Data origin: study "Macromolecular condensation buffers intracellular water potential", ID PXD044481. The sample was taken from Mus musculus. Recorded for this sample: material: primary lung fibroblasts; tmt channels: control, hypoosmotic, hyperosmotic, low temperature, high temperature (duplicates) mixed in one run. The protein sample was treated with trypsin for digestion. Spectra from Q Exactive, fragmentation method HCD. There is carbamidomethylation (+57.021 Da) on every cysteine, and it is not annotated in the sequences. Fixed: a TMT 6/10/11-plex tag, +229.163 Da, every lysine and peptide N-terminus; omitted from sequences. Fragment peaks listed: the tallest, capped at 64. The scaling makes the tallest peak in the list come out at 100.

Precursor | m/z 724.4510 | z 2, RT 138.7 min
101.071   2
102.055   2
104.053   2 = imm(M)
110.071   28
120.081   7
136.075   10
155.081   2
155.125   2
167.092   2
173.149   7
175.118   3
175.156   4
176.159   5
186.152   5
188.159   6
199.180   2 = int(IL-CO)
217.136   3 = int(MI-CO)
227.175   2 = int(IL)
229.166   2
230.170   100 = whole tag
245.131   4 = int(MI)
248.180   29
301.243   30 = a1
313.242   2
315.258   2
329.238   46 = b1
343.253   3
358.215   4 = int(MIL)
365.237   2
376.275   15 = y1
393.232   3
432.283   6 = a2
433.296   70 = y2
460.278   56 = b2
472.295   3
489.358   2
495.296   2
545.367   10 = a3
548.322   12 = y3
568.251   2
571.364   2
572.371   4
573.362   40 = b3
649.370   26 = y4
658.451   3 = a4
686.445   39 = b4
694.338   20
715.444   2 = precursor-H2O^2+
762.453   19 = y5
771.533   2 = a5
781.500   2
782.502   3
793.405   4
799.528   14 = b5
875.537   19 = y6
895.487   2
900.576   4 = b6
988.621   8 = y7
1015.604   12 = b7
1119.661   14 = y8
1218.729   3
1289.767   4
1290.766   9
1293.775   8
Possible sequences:
- VMILITDGK - 99%
Molecular formula: C60[13C]8H120N12[15N]2O17S
Theoretical neutral mass: 1446.8886 Da
Mass error: -0.8 ppm
Species: Mus musculus
Measured neutral mass: 1446.887 Da
Residues whose order the peaks leave open: none